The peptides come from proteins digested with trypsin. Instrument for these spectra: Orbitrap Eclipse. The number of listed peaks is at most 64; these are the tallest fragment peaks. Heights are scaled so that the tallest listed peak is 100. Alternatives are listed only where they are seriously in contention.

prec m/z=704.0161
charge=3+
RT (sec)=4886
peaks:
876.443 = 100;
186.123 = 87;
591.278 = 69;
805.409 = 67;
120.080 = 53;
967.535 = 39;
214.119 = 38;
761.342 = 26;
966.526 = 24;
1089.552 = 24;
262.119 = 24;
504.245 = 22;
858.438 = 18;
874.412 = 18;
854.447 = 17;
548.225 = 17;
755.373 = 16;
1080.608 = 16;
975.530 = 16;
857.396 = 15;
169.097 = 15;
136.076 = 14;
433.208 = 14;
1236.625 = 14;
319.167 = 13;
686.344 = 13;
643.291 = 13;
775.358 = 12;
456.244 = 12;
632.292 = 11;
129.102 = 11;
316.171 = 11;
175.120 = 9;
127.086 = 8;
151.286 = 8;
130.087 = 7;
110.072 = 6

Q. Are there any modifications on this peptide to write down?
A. No modification to report.

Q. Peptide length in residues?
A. Residue count: 20.

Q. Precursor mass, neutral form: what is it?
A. 2109.026 Da, calculated as (m/z − 1.00728) × 3.

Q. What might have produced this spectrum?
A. NVTTSEEIFNVATISANGDK
Probability: 99%

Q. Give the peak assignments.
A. 120.080 -> imm F | 129.102 -> y1-H2O | 130.087 -> y1-NH3 | 186.123 -> a2 | 214.119 -> b2 | 262.119 -> internal FN | 319.167 -> y3 | 433.208 -> y4 | 504.245 -> y5 | 591.278 -> y6 | 632.292 -> b6 | 686.344 -> y7-H2O | 761.342 -> b7 | 805.409 -> y8 | 857.396 -> b8-NH3 | 858.438 -> y9-H2O | 874.412 -> b8 | 876.443 -> y9 | 975.530 -> y10 | 1089.552 -> y11 | 1236.625 -> y12

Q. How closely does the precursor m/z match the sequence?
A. The error is +1.8 ppm relative to the theoretical m/z of 704.0148.

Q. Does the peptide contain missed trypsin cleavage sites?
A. It has none.

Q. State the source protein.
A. Heat shock protein HSP60 (HSP60, A0A125YNH2), residues 159 to 178.

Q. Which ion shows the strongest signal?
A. mz=876.443; ion=y9; description=the last 9 residues (ATISANGDK), charge 1+